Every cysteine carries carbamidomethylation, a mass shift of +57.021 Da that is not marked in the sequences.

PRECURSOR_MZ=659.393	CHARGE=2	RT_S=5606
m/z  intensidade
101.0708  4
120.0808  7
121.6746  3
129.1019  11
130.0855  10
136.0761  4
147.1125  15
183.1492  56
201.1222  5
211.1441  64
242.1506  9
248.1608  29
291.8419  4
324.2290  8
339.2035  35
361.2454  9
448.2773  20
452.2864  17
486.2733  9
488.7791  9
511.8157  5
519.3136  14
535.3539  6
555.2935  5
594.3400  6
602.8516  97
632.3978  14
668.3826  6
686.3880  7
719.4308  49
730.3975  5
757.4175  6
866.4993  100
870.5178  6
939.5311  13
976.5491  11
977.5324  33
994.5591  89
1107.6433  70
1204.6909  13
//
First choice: LPLQFSLASLTK 0.99
Mods: none
Calculated monoisotopic mass: 1316.7704 Da
Bonds covered: 11 of 11
Peak identities: 101.0708 [Q immonium] | 120.0808 [F immonium] | 129.1019 [y1-H2O] | 130.0855 [y1-NH3] | 147.1125 [y1] | 183.1492 [a2] | 201.1222 [int(SL)] | 211.1441 [b2] | 242.1506 [int(LQ)] | 248.1608 [y2] | 324.2290 [b3] | 339.2035 [int(PLQ)] | 361.2454 [y3] | 448.2773 [y4] | 452.2864 [b4] | 486.2733 [int(PLQF)] | 488.7791 [y9-H2O++] | 519.3136 [y5] | 594.3400 [y11-NH3++] | 602.8516 [y11++] | 632.3978 [y6] | 668.3826 [b6-H2O] | 686.3880 [b6] | 719.4308 [y7] | 866.4993 [y8] | 870.5178 [b8] | 939.5311 [b9-H2O] | 976.5491 [y9-H2O] | 977.5324 [y9-NH3] | 994.5591 [y9] | 1107.6433 [y10] | 1204.6909 [y11]

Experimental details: Taxonomy: Toxoplasma gondii ME49. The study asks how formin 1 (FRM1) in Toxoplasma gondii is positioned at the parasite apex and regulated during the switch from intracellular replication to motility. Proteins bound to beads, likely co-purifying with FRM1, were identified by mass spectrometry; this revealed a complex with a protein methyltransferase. The sample: strain: ME49; extract: in-gel tryptic digest. Proteins were cut into peptides with trypsin. Measurements were performed with Orbitrap Eclipse as the instrument.